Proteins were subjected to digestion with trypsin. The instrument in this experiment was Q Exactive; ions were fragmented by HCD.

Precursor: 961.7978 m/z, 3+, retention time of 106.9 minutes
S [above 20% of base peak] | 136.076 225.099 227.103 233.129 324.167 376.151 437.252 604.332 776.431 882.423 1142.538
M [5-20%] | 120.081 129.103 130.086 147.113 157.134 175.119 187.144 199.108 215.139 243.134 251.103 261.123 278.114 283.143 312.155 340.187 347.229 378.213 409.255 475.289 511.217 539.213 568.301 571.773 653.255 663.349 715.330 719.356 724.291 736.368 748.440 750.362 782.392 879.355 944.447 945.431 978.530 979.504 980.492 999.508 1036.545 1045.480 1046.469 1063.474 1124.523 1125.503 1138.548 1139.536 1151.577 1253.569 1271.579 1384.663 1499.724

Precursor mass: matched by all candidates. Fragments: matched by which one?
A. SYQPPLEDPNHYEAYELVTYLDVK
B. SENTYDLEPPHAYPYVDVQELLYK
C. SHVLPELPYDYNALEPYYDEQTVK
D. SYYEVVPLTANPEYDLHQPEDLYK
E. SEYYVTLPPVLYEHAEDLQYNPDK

Option C.

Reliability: 99%
Peak identities:
y1: 147.113
y3: 347.229
y4: 475.289
y5: 604.332
y6: 719.356
y7: 882.423
y8: 1045.480
y9: 1142.538
y9^2: 571.773
y10: 1271.579
y11: 1384.663
b2: 225.099
b3: 324.167
b4: 437.252
b6: 663.349
b7: 776.431
b9: 1036.545
b10: 1151.577
b13: 1499.724
b13^2: 750.362
y1-H2O: 129.103
y1-NH3: 130.086
y9-H2O: 1124.523
y9-NH3: 1125.503
y10-H2O: 1253.569
a4: 409.255
a7: 748.440
int PE-CO: 199.108
int EL-CO: 215.139
int PE: 227.103
int PY-CO: 233.129
int EL: 243.134
int PY: 261.123
int YN: 278.114
int LPE: 340.187
int PYD: 376.151
int PYDY: 539.213
int PYDYN: 653.255
int PELPYD: 715.330
int PYDYNA: 724.291
imm. Y: 136.076